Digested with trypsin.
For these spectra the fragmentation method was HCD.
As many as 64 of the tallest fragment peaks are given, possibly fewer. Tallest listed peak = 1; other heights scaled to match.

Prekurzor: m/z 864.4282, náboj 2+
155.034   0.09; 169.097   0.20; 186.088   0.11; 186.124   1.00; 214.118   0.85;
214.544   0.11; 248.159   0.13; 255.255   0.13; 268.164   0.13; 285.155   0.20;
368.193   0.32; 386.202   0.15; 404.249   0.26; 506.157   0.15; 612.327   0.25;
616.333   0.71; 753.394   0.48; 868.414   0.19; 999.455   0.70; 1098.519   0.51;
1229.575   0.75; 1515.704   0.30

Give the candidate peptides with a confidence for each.
NVATLMVMDHPDVGTK
Probability correct: 99%

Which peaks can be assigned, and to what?
248.16 is y(2), 404.25 is y(4), 616.33 is y(6), 753.39 is y(7), 868.41 is y(8), 999.46 is y(9), 1098.52 is y(10), 1229.58 is y(11), 214.12 is b(2), 285.16 is b(3), 386.20 is b(4), 368.19 is b(4)-H2O, 186.12 is a(2)